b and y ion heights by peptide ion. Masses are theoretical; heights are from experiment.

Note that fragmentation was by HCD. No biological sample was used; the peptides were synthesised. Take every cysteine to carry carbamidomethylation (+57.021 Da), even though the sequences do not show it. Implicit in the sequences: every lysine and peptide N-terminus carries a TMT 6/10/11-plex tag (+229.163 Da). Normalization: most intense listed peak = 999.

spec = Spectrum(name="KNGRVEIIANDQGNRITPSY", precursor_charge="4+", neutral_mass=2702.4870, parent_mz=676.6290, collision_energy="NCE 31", ions=[(182.081,180,"y1"),(269.113,80,"y2"),(366.166,410,"y3"),(381.573,10,"b6^3+"),(419.268,10,"b7^3+"),(456.962,50,"b8^3+"),(467.214,50,"y4"),(480.641,70,"b9^3+"),(518.656,70,"b10^3+"),(556.998,180,"b11^3+"),(571.856,20,"b6^2+"),(599.684,80,"b12^3+"),(618.691,20,"b13^3+"),(628.398,20,"b7^2+"),(684.940,50,"b8^2+"),(708.739,110,"b15^3+"),(720.459,70,"b9^2+"),(746.434,120,"b16^3+"),(777.480,40,"b10^2+"),(780.117,999,"b17^3+"),(834.994,140,"b11^2+"),(841.478,290,"b19^3+"),(850.442,20,"y7"),(907.463,70,"y8"),(1035.522,30,"y9")])

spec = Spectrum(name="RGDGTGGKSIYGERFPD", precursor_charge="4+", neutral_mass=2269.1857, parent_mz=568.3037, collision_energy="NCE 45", ions=[(193.639,90,"b1^2+"),(222.150,60,"b2^2+"),(231.098,829,"y2"),(279.664,999,"b3^2+"),(378.166,90,"y3"),(396.568,80,"b8^3+"),(425.579,280,"b9^3+"),(463.273,130,"b10^3+"),(517.628,90,"b11^3+"),(534.267,170,"y4"),(558.320,150,"b3"),(579.649,90,"b13^3+"),(594.349,160,"b8^2+"),(615.341,140,"b4"),(637.865,210,"b9^2+"),(694.407,90,"b10^2+"),(720.331,390,"y6"),(804.449,90,"b12^2+"),(830.432,180,"b7"),(868.970,70,"b13^2+"),(883.394,410,"y7"),(996.479,70,"y8"),(1083.510,140,"y9")])

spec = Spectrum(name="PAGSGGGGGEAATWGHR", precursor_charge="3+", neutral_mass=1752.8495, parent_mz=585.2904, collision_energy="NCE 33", ions=[(175.119,250,"y1"),(278.143,100,"y4^2+"),(312.178,140,"y2"),(364.185,200,"y6^2+"),(369.199,599,"y3"),(398.260,170,"b2"),(399.704,220,"y7^2+"),(455.282,80,"b3"),(464.225,90,"y8^2+"),(492.736,100,"y9^2+"),(521.247,110,"y10^2+"),(542.314,160,"b4"),(555.279,669,"y4"),(599.335,230,"b5"),(656.326,999,"y5"),(713.378,350,"b7"),(727.363,909,"y6"),(770.399,500,"b8"),(798.401,839,"y7"),(827.421,689,"b9"),(927.443,150,"y8"),(956.464,569,"b10"),(984.465,90,"y9"),(1027.501,200,"b11"),(1041.486,50,"y10"),(1098.538,110,"b12"),(1199.585,50,"b13")])

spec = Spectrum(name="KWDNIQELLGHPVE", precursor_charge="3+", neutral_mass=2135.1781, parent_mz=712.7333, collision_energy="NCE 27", ions=[(344.182,999,"y3"),(444.771,230,"b3^2+"),(558.334,77,"b5^2+"),(686.885,230,"b7^2+"),(743.427,307,"b8^2+"),(799.969,230,"b9^2+"),(828.480,692,"b10^2+"),(897.009,692,"b11^2+")])

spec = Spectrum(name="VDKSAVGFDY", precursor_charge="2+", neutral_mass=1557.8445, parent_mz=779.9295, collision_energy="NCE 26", ions=[(297.108,30,"y2"),(329.239,40,"b1"),(444.266,130,"b2"),(480.300,110,"b5^2+"),(529.834,280,"b6^2+"),(558.345,130,"b7^2+"),(600.266,20,"y5"),(631.879,230,"b8^2+"),(689.393,999,"b9^2+"),(801.523,10,"b3"),(888.555,10,"b4"),(959.593,30,"b5"),(1058.661,30,"b6"),(1115.593,80,"y8"),(1230.620,30,"y9")])